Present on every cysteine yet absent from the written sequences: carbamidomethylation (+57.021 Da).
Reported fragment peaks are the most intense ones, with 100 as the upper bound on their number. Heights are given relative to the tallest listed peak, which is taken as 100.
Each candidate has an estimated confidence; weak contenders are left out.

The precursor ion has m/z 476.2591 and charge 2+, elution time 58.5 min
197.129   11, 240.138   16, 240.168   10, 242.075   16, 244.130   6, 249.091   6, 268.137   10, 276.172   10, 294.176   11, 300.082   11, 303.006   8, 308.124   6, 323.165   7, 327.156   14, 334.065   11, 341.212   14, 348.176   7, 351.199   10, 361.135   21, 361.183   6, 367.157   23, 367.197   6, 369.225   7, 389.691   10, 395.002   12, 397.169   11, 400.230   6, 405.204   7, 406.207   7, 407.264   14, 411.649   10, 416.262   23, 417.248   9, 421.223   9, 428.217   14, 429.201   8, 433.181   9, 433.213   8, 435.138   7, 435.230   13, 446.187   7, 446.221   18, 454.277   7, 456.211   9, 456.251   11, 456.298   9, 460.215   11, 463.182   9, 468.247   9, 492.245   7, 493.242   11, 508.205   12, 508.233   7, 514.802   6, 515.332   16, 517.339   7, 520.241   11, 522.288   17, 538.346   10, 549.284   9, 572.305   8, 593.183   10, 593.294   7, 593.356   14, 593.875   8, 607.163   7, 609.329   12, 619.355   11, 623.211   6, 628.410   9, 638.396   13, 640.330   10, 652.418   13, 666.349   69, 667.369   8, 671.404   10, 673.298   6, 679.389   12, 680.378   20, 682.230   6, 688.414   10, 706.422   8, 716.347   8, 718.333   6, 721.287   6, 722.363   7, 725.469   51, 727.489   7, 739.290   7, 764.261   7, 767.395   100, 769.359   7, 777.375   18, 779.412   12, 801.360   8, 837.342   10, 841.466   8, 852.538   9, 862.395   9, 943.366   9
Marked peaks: 294.176 = y2 +FK, 407.264 = y3 +I, 522.288 = y4 +D, 609.329 = y5 +S, 666.349 = y6 +G, 767.395 = y7 +T, 276.172 = y2-18, 640.330 = b7-18
Leading candidate: ALTGSDIFK - high, 99%
Matched intensity: 20% | Precursor neutral mass: 950.504 Da

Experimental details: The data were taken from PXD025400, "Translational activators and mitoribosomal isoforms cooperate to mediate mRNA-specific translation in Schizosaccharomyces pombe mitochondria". Biological source: Schizosaccharomyces pombe 927. Sample details: material: mitochondria; extract: anti-cMyc immunoprecipitate. Enzyme used for proteolysis: trypsin. Instrument for these spectra: timsTOF Pro.